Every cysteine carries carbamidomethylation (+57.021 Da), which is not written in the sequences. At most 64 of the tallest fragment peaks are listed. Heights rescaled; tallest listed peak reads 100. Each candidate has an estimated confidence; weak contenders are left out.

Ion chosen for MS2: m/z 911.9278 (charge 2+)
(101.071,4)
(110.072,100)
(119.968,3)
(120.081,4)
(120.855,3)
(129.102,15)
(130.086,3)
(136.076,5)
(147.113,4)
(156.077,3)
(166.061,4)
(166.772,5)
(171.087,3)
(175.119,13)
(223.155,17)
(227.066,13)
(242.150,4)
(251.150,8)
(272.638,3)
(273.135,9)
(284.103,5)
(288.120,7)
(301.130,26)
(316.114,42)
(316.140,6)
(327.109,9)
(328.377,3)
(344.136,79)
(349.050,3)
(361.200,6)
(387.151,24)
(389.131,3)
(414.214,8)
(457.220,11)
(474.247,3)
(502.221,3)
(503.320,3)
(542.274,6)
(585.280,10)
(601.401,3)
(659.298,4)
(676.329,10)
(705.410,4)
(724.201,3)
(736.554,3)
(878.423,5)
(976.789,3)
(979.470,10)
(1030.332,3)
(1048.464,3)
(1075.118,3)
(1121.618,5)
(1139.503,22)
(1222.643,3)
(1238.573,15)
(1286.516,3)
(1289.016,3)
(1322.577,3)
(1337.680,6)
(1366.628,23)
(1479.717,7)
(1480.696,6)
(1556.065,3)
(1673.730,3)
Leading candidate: (+43.01)-YHIQVCTTTPCMLR
Probability: 99%
Chemical formula: C76H123N23O23S3
Mass error: +4.7 ppm
Intensity explained: 56%
Bond coverage: 8 of 13
Protein: NADH dehydrogenase [ubiquinone] flavoprotein 2, mitochondrial (NDUFV2, P19404)
Protein positions: 130-143
Identified fragments:
ion	m/z
y1	175.119
y5	676.329
y7	878.423
y8	979.470
y9	1139.503
y10	1238.573
y11	1366.628
y12	1479.717
b2	344.136
b3	457.220
b4	585.280
y5-NH3	659.298
a2	316.140
internal HI-CO	223.155
internal IQ	242.150
internal HI	251.150
internal PCM	389.131
Imm-Q	101.071
Imm-H	110.072
Imm-Y	136.076

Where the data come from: Species of origin: Homo sapiens. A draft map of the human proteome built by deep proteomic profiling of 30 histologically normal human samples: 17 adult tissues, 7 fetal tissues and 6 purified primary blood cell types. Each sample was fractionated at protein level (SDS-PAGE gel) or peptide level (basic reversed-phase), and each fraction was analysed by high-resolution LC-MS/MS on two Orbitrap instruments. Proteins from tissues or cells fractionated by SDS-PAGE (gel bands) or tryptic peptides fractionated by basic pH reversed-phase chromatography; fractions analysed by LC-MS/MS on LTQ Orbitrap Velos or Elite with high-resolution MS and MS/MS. Recorded for this sample: clinical group: histologically normal; time: adult; material: CD8+ T cells; extract: basic reversed-phase peptide fractionation; method: basic reversed-phase fractionation, LTQ Orbitrap Velos; fraction: 13. Protease used: trypsin. Fragmented by HCD.